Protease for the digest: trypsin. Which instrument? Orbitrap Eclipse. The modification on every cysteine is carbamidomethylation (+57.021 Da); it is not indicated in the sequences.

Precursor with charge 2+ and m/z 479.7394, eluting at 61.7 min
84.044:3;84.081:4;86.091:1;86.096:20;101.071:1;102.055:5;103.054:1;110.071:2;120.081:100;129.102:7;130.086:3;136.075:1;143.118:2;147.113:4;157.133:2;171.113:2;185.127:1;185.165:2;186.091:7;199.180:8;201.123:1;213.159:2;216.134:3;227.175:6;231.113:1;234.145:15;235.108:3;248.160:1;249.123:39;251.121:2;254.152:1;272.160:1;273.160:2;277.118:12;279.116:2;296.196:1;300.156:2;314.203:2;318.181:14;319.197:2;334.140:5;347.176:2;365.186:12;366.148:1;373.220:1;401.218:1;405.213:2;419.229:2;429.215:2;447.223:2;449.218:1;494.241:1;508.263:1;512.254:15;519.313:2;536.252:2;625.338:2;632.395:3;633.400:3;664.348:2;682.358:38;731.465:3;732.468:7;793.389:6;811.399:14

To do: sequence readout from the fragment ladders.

The precursor appears at m/z 479.7394 with charge 2+; its neutral mass is 957.464 Da.

The y-ion series, read from the C-terminus, with a start of 19.018 (water plus a proton):
y1 147.113: +128.095 = K
y2 234.145: +87.032 = S
y3 365.186: +131.041 = M
y4 512.254: +147.068 = F
y5 625.338: +113.084 = L/I
y6 682.358: +57.020 = G
y7 811.399: +129.041 = E
What is left from the last y ion to MH+: 147.07 = F

b-ion series, N-terminus onward, starting at 1.007 (a proton):
b2 277.118: +276.111 = a gap that fits E + F (order open)
b3 334.140: +57.022 = G
b4 447.223: +113.083 = L/I

Answer: the peptide is FEGIFMSK, with calculated mass 957.463 Da. These steps cannot tell L from I.

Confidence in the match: 99%
Ions assigned: 120.081 [F immonium], 249.123 [a2], 682.358 [y6], 86.096 [L/I immonium], 234.145 [y2], 512.254 [y4], 811.399 [y7], 318.181 [internal-GIF], 365.186 [y3], 277.118 [b2], 129.102 [y1-H2O], 793.389 [y7-H2O], 334.140 [b3], 102.055 [E immonium], 147.113 [y1], 84.081 [K-NH3 immonium], 130.086 [y1-NH3], 216.134 [y2-H2O], 84.044 [E-H2O immonium], 279.116 [internal-FM], 429.215 [b4-H2O], 171.113 [internal-GI], 625.338 [y5], 419.229 [a4], 300.156 [internal-EGI], 347.176 [y3-H2O], 143.118 [internal-GI-CO], 251.121 [internal-FM-CO], 447.223 [b4], 664.348 [y6-H2O], 366.148 [internal-FMS], 449.218 [internal-GIFM], 494.241 [y4-H2O]